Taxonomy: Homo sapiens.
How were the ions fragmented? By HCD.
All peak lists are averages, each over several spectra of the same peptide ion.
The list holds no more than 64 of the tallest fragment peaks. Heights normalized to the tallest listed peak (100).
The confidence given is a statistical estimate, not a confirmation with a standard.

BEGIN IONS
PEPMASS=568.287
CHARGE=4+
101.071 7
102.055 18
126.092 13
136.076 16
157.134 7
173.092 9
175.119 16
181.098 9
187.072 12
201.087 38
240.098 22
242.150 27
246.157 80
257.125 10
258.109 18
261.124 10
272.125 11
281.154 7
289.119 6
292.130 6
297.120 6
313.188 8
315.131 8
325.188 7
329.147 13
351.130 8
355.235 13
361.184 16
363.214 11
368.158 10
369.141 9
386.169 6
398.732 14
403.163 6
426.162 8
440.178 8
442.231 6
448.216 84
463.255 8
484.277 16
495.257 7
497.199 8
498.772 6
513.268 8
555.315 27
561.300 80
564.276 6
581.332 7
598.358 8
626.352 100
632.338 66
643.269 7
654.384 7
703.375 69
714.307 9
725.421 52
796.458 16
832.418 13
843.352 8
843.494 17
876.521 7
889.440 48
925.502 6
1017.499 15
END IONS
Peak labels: Imm-Q at 101.071, Imm-E at 102.055, EA-CO internal at 173.092, y1 at 175.119, y3++ at 181.098, GE internal at 187.072, EA internal at 201.087, EQ-H2O internal at 240.098, b2 at 242.150, y2 at 246.157, QQ internal at 257.125, EQ internal at 258.109, EAA internal at 272.125, y5++ at 281.154, QGE-H2O internal at 297.120, AAVA internal at 313.188, QGE internal at 315.131, AEQ internal at 329.147, b3 at 355.235, y3 at 361.184, b7++ at 363.214, EQQ-H2O internal at 368.158, EQQ internal at 386.169, b8++ at 398.732, y4 at 448.216, b9++ at 463.255, b4 at 484.277, b10++ at 498.772, b5 at 555.315, y5 at 561.300, y11-H2O++ at 564.276, a6 at 598.358, b6 at 626.352, y6 at 632.338, y7 at 703.375, b7 at 725.421, b8 at 796.458, y8 at 832.418, y9 at 889.440, b9 at 925.502, y10 at 1017.499
Call: [+42.0106]-AKLEAAVAEAEQQGEAALSDAR (99%)
Modified residues: acetylation on the N-terminus
Share of listed intensity explained: 84%
Bond coverage: 19 of 21
Protein: Keratin, type II cuticular Hb5 (KRT85, P78386)
Protein positions: 361-382
Protein's organism: Homo sapiens
Residues whose order the peaks leave open: A1-K2, E11-Q12